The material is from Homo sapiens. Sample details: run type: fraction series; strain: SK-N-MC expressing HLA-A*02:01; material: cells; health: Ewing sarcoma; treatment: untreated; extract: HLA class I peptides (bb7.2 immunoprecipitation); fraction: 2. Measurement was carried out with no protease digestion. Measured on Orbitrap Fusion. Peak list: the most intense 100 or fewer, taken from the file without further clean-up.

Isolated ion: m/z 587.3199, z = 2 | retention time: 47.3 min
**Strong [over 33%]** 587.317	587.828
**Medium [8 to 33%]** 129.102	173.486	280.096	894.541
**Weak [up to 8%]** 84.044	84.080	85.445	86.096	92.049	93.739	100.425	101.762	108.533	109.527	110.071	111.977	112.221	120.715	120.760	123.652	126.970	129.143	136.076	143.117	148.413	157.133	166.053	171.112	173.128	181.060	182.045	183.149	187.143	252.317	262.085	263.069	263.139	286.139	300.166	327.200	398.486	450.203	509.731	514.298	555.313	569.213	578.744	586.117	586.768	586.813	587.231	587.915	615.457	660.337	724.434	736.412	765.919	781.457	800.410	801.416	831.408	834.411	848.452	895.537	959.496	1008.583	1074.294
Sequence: TLKGNPIGLNM(+15.99)
Estimated confidence: secure
Formula: C50H88N14O16S
Mass error: +2.5 ppm
Matched intensity: 55%
Bond coverage: 7 of 10
Measured neutral mass: 1172.625 Da
Order taken from the database: T1-L2, G4-N5, P6-I7
Annotation:
  166.053 y(1)
  280.096 y(2)
  450.203 y(4)
  660.337 y(6)
  831.408 y(8)
  959.496 y(9)
  514.298 b(5)
  724.434 b(7)
  781.457 b(8)
  894.541 b(9)
  1008.583 b(10)
  262.085 y(2)-18
  263.069 y(2)-17
  187.143 a(2)
  587.317 prec^2+
  143.117 int(IG-28)
  171.112 int(IG)
  300.166 int(KGN)
  84.080 imm. K-17
  86.096 imm. L/I
  895.537 b(9) M+1